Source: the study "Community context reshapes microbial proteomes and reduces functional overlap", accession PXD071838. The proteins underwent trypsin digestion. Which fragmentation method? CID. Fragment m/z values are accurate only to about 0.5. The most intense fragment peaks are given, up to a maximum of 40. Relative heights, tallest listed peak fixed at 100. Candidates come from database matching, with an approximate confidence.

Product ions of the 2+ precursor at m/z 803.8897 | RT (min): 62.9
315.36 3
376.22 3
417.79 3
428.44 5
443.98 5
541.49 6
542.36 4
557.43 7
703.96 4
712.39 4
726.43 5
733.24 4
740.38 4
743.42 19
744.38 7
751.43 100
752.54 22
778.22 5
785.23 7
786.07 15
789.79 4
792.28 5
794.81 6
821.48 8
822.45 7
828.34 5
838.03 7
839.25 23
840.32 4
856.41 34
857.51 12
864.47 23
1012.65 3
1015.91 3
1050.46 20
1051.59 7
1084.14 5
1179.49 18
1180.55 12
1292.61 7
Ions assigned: 751.43 y7+, 376.22 y7++, 864.47 y8+ +I, 1050.46 y9+ +W, 1179.49 y10+ +E, 1292.61 y11+ +I, 315.36 b3+ +SNI, 428.44 b4+ +I, 557.43 b5+ +E, 743.42 b6+ +W, 856.41 b7+ +I, 733.24 y7-H2O+, 726.43 b6-NH3+, 744.38 b6+ iso1, 752.54 y7+ iso1, 857.51 b7+ iso1, 1051.59 y9+ iso1, 1180.55 y10+ iso1
Best match: SNIIEWIPM(+15.99)SGSEK (fairly confident)
Modified residues: oxidation on M9
Theoretical neutral mass: 1605.7709 Da
Precursor error: -3.7 ppm
Bond coverage: 5 of 13
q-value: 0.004
From protein: Methyltransferase domain-containing protein (SAMN02745229_02741, A0A1M5ZVN8)
Location: 65-78
Organism: Butyrivibrio fibrisolvens
Order not fixed by the main ion series: S1-I3, P8-K14